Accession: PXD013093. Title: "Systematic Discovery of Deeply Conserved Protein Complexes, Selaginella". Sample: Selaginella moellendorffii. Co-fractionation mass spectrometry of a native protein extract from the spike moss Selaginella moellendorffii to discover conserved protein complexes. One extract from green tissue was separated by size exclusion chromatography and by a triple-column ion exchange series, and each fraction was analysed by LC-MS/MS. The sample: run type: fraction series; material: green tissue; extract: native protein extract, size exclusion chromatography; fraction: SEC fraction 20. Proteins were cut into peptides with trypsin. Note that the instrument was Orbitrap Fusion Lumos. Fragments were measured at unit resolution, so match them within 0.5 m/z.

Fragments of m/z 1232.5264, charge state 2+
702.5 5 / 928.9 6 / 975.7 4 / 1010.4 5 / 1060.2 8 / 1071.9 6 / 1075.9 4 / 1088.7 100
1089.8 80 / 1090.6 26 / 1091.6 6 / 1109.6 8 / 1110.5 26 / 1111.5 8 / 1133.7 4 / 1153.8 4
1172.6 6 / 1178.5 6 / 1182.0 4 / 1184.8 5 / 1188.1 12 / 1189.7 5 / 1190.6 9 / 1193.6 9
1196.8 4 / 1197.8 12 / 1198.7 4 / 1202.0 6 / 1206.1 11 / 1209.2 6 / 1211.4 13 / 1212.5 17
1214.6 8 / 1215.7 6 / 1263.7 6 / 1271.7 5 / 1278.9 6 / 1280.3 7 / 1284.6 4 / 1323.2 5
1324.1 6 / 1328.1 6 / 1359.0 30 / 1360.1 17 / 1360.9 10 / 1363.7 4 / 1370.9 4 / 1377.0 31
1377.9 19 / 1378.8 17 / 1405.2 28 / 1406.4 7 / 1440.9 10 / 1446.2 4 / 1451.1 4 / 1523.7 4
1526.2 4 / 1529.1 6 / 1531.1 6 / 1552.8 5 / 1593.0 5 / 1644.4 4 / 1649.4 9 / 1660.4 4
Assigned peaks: 1088.7 (y10), 1109.6 (y22^2+), 702.5 (b7), 975.7 (b10 +DSA), 1190.6 (b12 +SQ), 1377.0 (b14 +SV), 1172.6 (b12-18), 1089.8 (y10 13C), 1377.9 (b14 13C)
Candidate: MDPETGADSASQSVPGTEDDDIAR 90%
Molecular formula: C97H154N28O45S
Precursor error: +1.6 ppm
Protein: UBX domain-containing protein (SELMODRAFT_268911, D8SN42)
Organism: Selaginella moellendorffii
Neutral mass: 2463.038 Da